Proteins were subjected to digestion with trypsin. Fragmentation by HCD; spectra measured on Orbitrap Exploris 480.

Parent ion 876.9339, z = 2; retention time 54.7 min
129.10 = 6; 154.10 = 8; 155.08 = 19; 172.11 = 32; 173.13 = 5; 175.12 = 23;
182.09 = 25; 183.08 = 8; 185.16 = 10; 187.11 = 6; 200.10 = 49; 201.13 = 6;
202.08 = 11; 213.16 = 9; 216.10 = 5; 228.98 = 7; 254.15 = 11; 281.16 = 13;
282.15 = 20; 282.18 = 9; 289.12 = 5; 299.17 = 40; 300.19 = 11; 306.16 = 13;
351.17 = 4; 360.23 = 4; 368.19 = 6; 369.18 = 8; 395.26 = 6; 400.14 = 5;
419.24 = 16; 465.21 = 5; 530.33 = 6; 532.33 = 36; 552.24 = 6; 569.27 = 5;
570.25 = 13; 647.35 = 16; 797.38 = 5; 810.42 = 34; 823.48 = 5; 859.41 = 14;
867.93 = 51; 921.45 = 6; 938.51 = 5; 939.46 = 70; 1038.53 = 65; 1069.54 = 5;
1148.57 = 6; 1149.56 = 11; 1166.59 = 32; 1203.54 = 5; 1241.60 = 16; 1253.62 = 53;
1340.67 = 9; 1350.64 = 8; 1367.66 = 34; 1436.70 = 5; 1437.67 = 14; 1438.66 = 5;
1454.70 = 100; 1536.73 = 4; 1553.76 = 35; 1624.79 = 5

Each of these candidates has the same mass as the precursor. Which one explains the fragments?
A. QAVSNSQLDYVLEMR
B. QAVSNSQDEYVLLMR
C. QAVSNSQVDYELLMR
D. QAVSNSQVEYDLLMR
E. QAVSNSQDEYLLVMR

Chosen: D (QAVSNSQVEYDLLMR).

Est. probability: 99%
Peaks accounted for: y12 = 1454.70 | y7 = 939.46 | y8 = 1038.53 | y10 = 1253.62 | p-18^2 = 867.93 | b2 = 200.10 | b3 = 299.17 | y4 = 532.33 | y13 = 1553.76 | y6 = 810.42 | y11 = 1367.66 | a2 = 172.11 | y9 = 1166.59 | b2-18 = 182.09 | y1 = 175.12 | b3-17 = 282.15 | y3 = 419.24 | y5 = 647.35 | y12-17 = 1437.67 | b6-17 = 570.25 | b3-18 = 281.16 | y2 = 306.16 | y9-17 = 1149.56 | int SN = 202.08 | b4-17 = 369.18 | b2-17 = 183.08 | y11-17 = 1350.64 | b4-18 = 368.19 | int VS = 187.11 | y9-18 = 1148.57 | y7-18 = 921.45 | b11-18 = 1203.54 | b8-17 = 797.38 | y14 = 1624.79 | int SQ = 216.10 | b6-18 = 569.27 | y13-17 = 1536.73